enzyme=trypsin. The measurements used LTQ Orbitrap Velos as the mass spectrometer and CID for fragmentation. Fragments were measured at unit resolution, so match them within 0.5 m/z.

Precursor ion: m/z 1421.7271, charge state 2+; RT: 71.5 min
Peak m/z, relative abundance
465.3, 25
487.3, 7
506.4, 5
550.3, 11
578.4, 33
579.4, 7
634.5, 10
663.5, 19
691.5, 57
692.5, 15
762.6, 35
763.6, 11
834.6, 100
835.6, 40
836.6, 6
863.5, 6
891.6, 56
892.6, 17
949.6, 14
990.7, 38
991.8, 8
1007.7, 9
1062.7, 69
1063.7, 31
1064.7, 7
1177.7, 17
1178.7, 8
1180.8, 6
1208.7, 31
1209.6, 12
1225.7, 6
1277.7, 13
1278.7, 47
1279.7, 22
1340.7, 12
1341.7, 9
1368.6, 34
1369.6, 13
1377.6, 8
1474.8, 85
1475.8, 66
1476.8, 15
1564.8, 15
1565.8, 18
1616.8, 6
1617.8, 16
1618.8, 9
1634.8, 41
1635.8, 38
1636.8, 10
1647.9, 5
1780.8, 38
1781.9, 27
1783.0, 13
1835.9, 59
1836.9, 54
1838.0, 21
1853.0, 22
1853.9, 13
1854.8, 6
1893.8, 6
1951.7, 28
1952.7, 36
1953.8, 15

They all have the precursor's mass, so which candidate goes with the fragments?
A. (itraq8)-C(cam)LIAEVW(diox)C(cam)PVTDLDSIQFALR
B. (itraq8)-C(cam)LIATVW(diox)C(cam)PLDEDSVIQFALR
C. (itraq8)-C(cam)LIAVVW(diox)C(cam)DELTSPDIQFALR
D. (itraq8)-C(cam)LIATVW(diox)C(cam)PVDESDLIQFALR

(itraq8)-C(cam)LIAEVW(diox)C(cam)PVTDLDSIQFALR, candidate A.

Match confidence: 90%
Fragment assignments:
| m/z | ion |
|---|---|
| 465.3 | b1 |
| 506.4 | y4 |
| 550.3 | a2 |
| 578.4 | b2 |
| 579.4 | b2 isotope |
| 634.5 | y5 |
| 663.5 | a3 |
| 691.5 | b3 |
| 692.5 | b3 isotope |
| 762.6 | b4 |
| 763.6 | b4 isotope |
| 834.6 | y7 |
| 835.6 | y7 isotope |
| 863.5 | a5 |
| 891.6 | b5 |
| 892.6 | b5 isotope |
| 949.6 | y8 |
| 990.7 | b6 |
| 991.8 | b6 isotope |
| 1062.7 | y9 |
| 1063.7 | y9 isotope |
| 1177.7 | y10 |
| 1178.7 | y10 isotope |
| 1208.7 | b7 |
| 1209.6 | b7 isotope |
| 1278.7 | y11 |
| 1279.7 | y11 isotope |
| 1340.7 | a8 |
| 1368.6 | b8 |
| 1369.6 | b8 isotope |
| 1377.6 | y12 |
| 1474.8 | y13 |
| 1475.8 | y13 isotope |
| 1564.8 | b10 |
| 1616.8 | y14-H2O |
| 1617.8 | y14-NH3 |
| 1618.8 | y14-NH3 isotope |
| 1634.8 | y14 |
| 1635.8 | y14 isotope |
| 1647.9 | b11-H2O |
| 1780.8 | b12 |
| 1781.9 | b12 isotope |
| 1853.0 | y15 |
| 1853.9 | y15 isotope |
| 1893.8 | b13 |